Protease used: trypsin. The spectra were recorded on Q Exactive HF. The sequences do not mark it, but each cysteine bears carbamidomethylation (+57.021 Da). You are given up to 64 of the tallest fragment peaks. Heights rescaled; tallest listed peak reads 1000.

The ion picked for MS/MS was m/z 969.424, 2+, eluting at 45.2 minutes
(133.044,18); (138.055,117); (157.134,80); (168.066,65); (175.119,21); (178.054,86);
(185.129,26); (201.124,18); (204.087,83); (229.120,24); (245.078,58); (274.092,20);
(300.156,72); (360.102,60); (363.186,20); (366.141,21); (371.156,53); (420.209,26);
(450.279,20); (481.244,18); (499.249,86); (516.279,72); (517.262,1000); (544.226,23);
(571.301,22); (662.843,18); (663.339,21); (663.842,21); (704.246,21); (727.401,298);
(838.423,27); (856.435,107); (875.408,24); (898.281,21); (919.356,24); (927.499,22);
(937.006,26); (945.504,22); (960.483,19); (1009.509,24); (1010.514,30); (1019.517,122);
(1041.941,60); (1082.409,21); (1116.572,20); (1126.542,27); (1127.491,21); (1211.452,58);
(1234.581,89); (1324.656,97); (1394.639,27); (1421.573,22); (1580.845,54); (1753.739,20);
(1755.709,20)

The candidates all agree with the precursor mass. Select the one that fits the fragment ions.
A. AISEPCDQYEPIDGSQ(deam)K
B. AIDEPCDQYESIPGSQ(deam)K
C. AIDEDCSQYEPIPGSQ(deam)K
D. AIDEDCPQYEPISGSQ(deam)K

Candidate C: AIDEDCSQYEPIPGSQ(deam)K.

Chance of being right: 0.95
Peak labels: 363.19 = y3, 420.21 = y4, 517.26 = y5, 727.40 = y7, 856.44 = y8, 1019.52 = y9, 1234.58 = y11, 1394.64 = y12, 1753.74 = y15, 185.13 = b2, 300.16 = b3, 544.23 = b5, 704.25 = b6, 919.36 = b8, 1082.41 = b9, 1211.45 = b10, 1421.57 = b12, 499.25 = y5-H2O, 838.42 = y8-H2O, 157.13 = a2, 201.12 = int(ID-CO), 229.12 = int(ID), 245.08 = int(DE), 360.10 = int(DED), 371.16 = int(PGSQ(deam)), 133.04 = imm. C(cam)